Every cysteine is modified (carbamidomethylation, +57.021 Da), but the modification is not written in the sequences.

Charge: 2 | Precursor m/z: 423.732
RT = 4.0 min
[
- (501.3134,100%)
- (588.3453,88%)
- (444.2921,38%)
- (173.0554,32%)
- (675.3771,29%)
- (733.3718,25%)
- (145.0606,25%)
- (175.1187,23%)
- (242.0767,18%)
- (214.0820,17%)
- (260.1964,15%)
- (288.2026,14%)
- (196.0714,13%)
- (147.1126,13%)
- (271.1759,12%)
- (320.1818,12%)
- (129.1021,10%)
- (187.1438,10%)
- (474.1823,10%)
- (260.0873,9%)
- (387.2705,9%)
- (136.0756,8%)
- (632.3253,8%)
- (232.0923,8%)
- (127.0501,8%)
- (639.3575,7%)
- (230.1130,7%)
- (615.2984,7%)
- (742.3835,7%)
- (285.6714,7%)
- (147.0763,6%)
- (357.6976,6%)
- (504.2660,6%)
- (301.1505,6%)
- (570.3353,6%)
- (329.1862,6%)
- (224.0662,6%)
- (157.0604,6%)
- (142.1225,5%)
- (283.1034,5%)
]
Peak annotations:
147.1126: y1
260.1964: y2
504.2660: y4
632.3253: y5
733.3718: y6
129.1021: y1-H2O
615.2984: y5-NH3
187.1438: a2
Top candidate: ITQEDIK (about even) or LTQEDIK (about even)

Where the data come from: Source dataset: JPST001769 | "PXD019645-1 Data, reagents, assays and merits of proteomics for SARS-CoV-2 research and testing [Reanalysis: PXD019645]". Proteins were digested with trypsin. Instrument of acquisition: Orbitrap Fusion Lumos.